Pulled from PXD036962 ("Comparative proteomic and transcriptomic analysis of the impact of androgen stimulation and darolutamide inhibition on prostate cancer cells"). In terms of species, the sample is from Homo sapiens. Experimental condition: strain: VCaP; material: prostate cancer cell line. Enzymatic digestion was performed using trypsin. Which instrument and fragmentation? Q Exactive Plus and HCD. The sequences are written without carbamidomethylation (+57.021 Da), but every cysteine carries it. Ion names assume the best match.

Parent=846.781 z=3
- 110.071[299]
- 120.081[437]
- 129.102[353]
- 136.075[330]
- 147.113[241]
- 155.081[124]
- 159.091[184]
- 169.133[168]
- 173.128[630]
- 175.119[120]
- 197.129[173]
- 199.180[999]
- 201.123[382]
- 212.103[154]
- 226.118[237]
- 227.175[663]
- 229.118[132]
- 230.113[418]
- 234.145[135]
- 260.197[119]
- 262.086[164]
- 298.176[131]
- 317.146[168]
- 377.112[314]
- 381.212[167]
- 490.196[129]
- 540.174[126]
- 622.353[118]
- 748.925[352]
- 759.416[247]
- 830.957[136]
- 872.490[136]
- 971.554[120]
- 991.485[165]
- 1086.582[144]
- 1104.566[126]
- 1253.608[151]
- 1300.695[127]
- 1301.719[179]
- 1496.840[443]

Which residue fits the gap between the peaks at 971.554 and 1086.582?
The peaks are 115.028 apart, matching aspartate (D) with residue mass 115.027.

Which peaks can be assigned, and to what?
immonium H	110.071
immonium F	120.081
y1-H2O	129.102
immonium Y	136.075
y1	147.113
int PV-CO	169.133
int VT-CO	173.128
int PV	197.129
a2	199.180
int VT	201.123
b2	227.175
int ID	229.118
y2	234.145
int NM[Oxidation]	262.086
int PVT	298.176
int DNM[Oxidation]	377.112
y3	381.212
int IDNM[Oxidation]	490.196
int DNM[Oxidation]Y	540.174
y5	622.353
y13^2+	748.925
y6	759.416
y7	872.490
y8	971.554
y9	1086.582
y13	1496.840

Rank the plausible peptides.
IIIDNM[Oxidation]YYPVTLDVLHQIFSK
Confidence: almost certain

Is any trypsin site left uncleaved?
None were missed.

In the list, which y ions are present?
y1, y2, y3, y5, y6, y7, y8, y9 and y13.